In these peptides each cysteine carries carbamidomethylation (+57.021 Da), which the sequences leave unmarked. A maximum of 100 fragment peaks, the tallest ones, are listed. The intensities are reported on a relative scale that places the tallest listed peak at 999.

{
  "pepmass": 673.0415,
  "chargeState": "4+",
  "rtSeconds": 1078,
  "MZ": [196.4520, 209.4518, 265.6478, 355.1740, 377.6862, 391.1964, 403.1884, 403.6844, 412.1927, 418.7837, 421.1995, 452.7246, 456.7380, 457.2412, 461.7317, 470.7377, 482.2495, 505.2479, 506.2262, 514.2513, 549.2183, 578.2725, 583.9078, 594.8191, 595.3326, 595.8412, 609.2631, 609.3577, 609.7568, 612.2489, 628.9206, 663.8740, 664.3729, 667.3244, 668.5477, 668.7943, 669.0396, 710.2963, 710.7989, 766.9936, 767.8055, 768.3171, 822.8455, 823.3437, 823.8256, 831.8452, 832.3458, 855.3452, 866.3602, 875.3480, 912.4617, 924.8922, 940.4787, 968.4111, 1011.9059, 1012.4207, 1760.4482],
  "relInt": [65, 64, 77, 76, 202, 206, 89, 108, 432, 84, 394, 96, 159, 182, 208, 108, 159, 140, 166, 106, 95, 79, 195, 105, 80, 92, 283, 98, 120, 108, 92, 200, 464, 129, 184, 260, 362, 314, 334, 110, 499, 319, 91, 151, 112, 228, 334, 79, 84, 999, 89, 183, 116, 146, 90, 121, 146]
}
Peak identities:
391.1964	y3
506.2262	y4
609.2631	y10^2+
710.2963	y12^2+
767.8055	y13^2+
831.8452	y14^2+
875.3480	y15^2+
583.9078	y15^3+
924.8922	y16^2+
968.4111	y17^2+
1011.9059	y18^2+
482.2495	b4
667.3244	b6
377.6862	b7^2+
421.1995	b8^2+
940.4787	b9
470.7377	b9^2+
514.2513	b10^2+
578.2725	b11^2+
766.9936	b21^3+
822.8455	y14-H2O^2+
866.3602	y15-H2O^2+
412.1927	b8-H2O^2+
461.7317	b9-H2O^2+
505.2479	b10-H2O^2+
668.5477	precursor-H2O^4+
668.7943	precursor-NH3^4+
669.0396	precursor-NH3^4+ isotope
710.7989	y12^2+ isotope
823.3437	y14-H2O^2+ isotope
832.3458	y14^2+ isotope
Match: TSRHQGSSVSQDSDSERHSDDSER - 90%
Molecular formula: C101H161N39O48 | Monoisotopic mass: 2688.1356 Da | Share of listed intensity explained: 69% | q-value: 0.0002 | Source protein: Filaggrin (FLG, P20930) | Position in protein: 1262-1285 | Organism: Homo sapiens | Order not fixed by the main ion series: T1-H4, Q5-G6, S13-D14, S15-D20, S22-R24

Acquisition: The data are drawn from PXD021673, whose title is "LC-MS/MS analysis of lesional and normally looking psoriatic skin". Organism: Homo sapiens. Sample details: material: healthy skin; clinical group: healthy volunteer. Proteolysis: trypsin. Instrument and fragmentation method: Q Exactive, HCD.